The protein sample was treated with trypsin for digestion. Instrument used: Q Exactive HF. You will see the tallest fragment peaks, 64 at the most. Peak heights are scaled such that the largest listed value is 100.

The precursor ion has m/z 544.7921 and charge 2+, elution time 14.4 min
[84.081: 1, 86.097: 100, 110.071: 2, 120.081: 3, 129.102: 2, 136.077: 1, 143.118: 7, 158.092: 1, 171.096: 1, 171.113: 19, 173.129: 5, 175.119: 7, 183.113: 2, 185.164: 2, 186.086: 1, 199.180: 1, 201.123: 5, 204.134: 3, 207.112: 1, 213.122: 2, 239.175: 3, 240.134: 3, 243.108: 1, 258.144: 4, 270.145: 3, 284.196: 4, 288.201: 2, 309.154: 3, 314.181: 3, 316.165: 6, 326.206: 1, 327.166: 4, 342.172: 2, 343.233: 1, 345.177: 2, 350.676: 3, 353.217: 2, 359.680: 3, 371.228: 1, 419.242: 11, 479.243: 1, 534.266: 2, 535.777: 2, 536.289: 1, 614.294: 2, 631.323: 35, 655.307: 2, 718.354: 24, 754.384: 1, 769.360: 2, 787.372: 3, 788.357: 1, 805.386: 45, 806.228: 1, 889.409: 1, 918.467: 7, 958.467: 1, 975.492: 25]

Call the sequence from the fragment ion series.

A neutral mass of 1087.570 Da follows from the precursor at m/z 544.7921 with charge 2+.

y series, reading in from the C-terminus, initial value water plus a proton (19.018):
y1 175.119: +156.101 = R
y2 288.201: +113.082 = L/I
y3 419.242: +131.041 = M
y4 534.266: +115.024 = D
y5 631.323: +97.057 = P
y6 718.354: +87.031 = S
y7 805.386: +87.032 = S
y8 918.467: +113.081 = L/I
y9 975.492: +57.025 = G
Between the last y ion and the whole peptide (MH+): 113.08 = L/I

From the N-terminus, the b series, with one proton (1.007) as its origin:
b2 171.113: +170.106 = a gap, perhaps A + V, or G + L/I
b3 284.196: +113.083 = L/I
b4 371.228: +87.032 = S

Sequence matched: IGLSSPDMIR (theoretical mass 1087.570 Da). The ladders do not distinguish L from I.

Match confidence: 0.99
Assigned peaks: 86.097 (Imm-L/I), 143.118 (a2), 158.092 (y1-NH3), 171.113 (b2), 173.129 (int LS-CO), 175.119 (y1), 183.113 (int LS-H2O), 201.123 (int LS), 240.134 (int GLS-H2O), 258.144 (int GLS), 284.196 (b3), 288.201 (y2), 316.165 (y5^2), 343.233 (a4), 345.177 (int GLSS), 350.676 (y6-H2O^2), 353.217 (b4-H2O), 359.680 (y6^2), 371.228 (b4), 419.242 (y3), 479.243 (y9-H2O^2), 534.266 (y4), 614.294 (y5-NH3), 631.323 (y5), 718.354 (y6), 787.372 (y7-H2O), 788.357 (y7-NH3), 805.386 (y7), 918.467 (y8), 958.467 (y9-NH3), 975.492 (y9)